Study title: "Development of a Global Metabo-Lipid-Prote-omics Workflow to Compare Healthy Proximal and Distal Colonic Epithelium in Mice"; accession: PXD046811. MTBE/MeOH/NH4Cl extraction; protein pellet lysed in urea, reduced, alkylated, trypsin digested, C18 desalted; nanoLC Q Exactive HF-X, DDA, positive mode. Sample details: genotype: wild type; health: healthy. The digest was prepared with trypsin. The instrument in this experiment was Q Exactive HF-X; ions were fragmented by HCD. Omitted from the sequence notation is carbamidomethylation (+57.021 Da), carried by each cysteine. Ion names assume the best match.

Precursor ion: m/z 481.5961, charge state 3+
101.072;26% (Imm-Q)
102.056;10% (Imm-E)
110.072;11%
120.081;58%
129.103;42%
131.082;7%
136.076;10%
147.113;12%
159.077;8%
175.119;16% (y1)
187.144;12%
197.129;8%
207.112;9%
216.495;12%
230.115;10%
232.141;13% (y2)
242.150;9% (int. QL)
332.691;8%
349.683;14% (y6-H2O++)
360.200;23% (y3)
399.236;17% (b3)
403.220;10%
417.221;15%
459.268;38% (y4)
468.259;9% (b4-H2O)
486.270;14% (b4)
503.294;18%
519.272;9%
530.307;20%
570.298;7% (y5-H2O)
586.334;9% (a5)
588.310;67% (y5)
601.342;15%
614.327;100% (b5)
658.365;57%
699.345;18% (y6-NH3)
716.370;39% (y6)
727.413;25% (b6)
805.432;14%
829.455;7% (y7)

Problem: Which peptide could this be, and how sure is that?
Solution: RLESQLQEVQGR (99%)

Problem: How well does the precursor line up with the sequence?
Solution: The m/z calculates to 481.5952, so the error is +1.9 ppm.